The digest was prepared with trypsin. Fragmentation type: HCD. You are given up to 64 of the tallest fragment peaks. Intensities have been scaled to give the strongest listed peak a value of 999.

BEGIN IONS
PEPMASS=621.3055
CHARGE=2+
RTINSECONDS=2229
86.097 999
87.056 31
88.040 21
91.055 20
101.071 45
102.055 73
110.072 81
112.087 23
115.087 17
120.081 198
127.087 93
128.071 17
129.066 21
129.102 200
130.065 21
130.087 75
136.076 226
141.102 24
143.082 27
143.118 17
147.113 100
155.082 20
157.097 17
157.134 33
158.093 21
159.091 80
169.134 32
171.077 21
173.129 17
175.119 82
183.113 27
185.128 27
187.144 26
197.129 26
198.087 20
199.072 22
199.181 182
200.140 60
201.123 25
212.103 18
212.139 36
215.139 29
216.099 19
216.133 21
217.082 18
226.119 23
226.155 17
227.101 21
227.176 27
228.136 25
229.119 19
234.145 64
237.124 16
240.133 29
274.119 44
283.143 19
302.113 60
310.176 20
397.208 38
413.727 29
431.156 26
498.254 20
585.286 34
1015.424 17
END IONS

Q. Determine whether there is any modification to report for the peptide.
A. None to report.

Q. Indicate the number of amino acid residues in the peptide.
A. It has 10 residues.

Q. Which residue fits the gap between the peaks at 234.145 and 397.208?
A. The two peaks differ by 163.063; this matches tyrosine (Y), residue mass 163.063.

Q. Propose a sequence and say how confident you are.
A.
- IIDWESTYSK (0.99)

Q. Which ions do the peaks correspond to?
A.
86.10	imm L/I
88.04	imm D
102.06	imm E
129.10	y1-18
130.09	y1-17
136.08	imm Y
147.11	y1
159.09	imm W
199.07	int(ES-18)
199.18	a2
201.12	int(ID-28)
216.13	y2-18
217.08	int(ES)
227.18	b2
229.12	int(ID)
234.15	y2
274.12	int(DW-28)
302.11	int(DW)
397.21	y3
431.16	int(DWE)
498.25	y4
585.29	y5
1015.42	y8